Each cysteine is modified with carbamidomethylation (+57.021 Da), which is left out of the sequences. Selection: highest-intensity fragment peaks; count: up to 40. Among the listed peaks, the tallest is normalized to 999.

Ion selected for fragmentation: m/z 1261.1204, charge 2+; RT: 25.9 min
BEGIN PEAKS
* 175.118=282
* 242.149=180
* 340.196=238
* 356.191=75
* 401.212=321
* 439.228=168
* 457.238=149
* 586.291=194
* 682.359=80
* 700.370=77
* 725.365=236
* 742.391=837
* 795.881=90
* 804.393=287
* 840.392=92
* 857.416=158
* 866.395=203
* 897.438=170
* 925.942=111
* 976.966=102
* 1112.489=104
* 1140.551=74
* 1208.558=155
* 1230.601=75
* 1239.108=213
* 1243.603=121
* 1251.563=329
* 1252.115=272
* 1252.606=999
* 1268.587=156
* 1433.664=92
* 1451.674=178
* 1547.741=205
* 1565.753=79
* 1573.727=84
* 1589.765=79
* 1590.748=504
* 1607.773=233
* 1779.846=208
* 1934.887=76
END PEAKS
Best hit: LQNTITGWPGGKPNAEDANRPER, probability 99%
Mods: none | Formula: C107H169N35O36 | Calculated monoisotopic mass: 2520.2469 Da | Precursor mass error: -8.2 ppm | Explained intensity: 76% | Backbone bonds with an ion: 11 of 22 | Protein's organism: Flavobacterium johnsoniae | Order not shown by the fragments: L1-Q2, I5-G7, P9-K12, P13-E16, N19-R20, P21-E22
Explained peaks:
| m/z | ion |
|---|---|
| 175.12 | y1 |
| 242.15 | b2 |
| 340.20 | KPN internal |
| 356.19 | b3 |
| 401.21 | y3 |
| 439.23 | b4-18 |
| 457.24 | b4 |
| 725.37 | y6-17 |
| 742.39 | y6 |
| 795.88 | y15-17^2 |
| 804.39 | y15^2 |
| 840.39 | y7-17 |
| 857.42 | y7 |
| 897.44 | y16^2 |
| 925.94 | b18^2 |
| 1140.55 | y21^2 |
| 1251.56 | y11-17 |
| 1252.12 | p-18^2 |
| 1252.61 | p-17^2 |
| 1268.59 | y11 |
| 1589.77 | y15-18 |
| 1590.75 | y15-17 |
| 1607.77 | y15 |
| 1779.85 | b17 |
| 1934.89 | y18-17 |

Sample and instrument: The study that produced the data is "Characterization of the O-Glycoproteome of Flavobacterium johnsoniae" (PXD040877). The origin of the sample is Flavobacterium johnsoniae UW101. Sample conditions: strain: UW101; material: soluble fraction; extract: SDS-PAGE gel bands, trypsin digest. Proteolysis was carried out with trypsin. Note that the instrument was Orbitrap Fusion Lumos.